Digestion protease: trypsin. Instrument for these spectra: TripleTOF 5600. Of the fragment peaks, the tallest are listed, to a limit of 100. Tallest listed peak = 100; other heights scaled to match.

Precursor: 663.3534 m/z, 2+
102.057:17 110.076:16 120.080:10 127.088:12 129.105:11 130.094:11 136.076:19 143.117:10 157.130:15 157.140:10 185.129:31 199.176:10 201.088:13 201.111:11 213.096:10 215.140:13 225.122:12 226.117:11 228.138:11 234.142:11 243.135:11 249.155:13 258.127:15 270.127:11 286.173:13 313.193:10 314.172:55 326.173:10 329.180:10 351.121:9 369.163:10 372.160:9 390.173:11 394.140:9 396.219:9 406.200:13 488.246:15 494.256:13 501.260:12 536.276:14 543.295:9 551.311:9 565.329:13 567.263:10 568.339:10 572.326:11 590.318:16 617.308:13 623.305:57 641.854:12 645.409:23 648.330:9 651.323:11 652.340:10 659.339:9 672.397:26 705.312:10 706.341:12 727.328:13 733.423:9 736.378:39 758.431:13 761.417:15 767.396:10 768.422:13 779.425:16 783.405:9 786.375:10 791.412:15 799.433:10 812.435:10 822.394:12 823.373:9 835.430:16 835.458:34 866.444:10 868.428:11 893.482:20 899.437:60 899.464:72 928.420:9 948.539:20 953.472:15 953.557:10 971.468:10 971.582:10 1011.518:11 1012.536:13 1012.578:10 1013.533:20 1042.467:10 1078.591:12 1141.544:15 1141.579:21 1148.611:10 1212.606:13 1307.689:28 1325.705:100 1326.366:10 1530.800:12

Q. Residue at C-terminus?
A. K, that is, lysine.

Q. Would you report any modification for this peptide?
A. Yes. Present: oxidation on M8.

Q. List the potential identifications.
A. LAEIYLEM[+15.9949]LSK
Certainty: confident

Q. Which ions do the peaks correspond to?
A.
m/z 234.14: y(2)
m/z 494.26: y(4)
m/z 623.31: y(5)
m/z 736.38: y(6)
m/z 899.46: y(7)
m/z 1012.54: y(8)
m/z 1141.58: y(9)
m/z 1212.61: y(10)
m/z 185.13: b(2)
m/z 314.17: b(3)
m/z 590.32: b(5)
m/z 835.46: y(7)-64
m/z 948.54: y(8)-64
m/z 1148.61: y(10)-64
m/z 286.17: a(3)
m/z 1325.71: parent
m/z 136.08: imm. Y

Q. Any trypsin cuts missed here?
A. None.

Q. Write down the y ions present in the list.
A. y2, y4, y5, y6, y7, y8, y9 and y10.

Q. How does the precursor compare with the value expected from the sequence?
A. With a calculated m/z of 663.3547, the error comes to -2.0 ppm.